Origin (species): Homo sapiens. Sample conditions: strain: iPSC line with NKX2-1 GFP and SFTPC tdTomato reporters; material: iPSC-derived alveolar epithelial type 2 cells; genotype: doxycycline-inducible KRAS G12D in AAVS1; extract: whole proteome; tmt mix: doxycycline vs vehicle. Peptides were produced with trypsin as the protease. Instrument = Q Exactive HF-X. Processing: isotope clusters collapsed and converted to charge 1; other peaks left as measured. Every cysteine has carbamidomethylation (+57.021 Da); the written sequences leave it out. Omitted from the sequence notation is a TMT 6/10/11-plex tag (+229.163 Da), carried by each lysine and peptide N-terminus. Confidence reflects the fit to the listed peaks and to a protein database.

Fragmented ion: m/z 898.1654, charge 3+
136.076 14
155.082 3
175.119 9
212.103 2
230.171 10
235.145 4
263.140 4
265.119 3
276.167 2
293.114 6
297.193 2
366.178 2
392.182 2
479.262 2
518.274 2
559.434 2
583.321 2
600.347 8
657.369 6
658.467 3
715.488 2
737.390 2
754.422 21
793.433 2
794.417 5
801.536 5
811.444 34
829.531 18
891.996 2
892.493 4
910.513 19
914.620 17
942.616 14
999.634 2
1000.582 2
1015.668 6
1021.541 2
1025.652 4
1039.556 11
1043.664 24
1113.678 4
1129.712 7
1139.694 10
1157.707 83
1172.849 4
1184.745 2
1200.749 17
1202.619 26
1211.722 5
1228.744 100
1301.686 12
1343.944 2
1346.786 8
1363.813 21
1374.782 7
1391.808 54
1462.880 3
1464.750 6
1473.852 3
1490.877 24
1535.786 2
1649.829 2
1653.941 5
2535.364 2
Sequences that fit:
1) KAGNLTNAYVYEVGPGPGGITR (confidence 99%)
Mods: only the fixed ones; Chemical formula: C115[13C]8H196N30[15N]2O35; Calculated mass: 2691.4750 Da; Precursor error: -0.2 ppm; Share of listed intensity explained: 96%; Cleavages seen: 17 of 21; From protein: Dimethyladenosine transferase 1, mitochondrial (TFB1M, Q8WVM0); Species: Homo sapiens; Observed mass: 2691.474 Da; Residues the ladder does not order: K1-A2, P17-I20
Ion assignments: 1228.744 = b8 | 1157.707 = b7 | 1391.808 = b9 | 811.444 = y9 | 1202.619 = y12 | 1490.877 = b10 | 1043.664 = b6 | 754.422 = y8 | 1363.813 = a9 | 910.513 = y10 | 829.531 = b4 | 1200.749 = a8 | 914.620 = a5 | 942.616 = b5 | 136.076 = imm. Y | 1301.686 = y13 | 1039.556 = y11 | 1139.694 = b7-H2O | 230.171 = whole tag | 175.119 = y1 | 600.347 = y6 | 1129.712 = a7 | 1374.782 = b9-NH3 | 657.369 = y7 | 1464.750 = y14 | 293.114 = internal-YE | 1015.668 = a6 | 1211.722 = b8-NH3 | 794.417 = y9-NH3 | 801.536 = a4 | 1653.941 = b11 | 263.140 = internal-YV | 1025.652 = b6-H2O | 235.145 = internal-YV-CO | 892.493 = precursor-NH3 3+ | 1462.880 = a10 | 1473.852 = b10-NH3 | 658.467 = b2 | 155.082 = internal-GP | 265.119 = internal-YE-CO | 1535.786 = y15 | 891.996 = b12 2+ | 715.488 = b3 | 1649.829 = y16 | 737.390 = y8-NH3 | 366.178 = internal-PGPGG | 276.167 = y2 | 793.433 = y9-H2O | 1021.541 = y11-H2O | 583.321 = y6-NH3 | 559.434 = a1 | 392.182 = internal-VYE | 212.103 = internal-GPG | 479.262 = internal-PGPGGI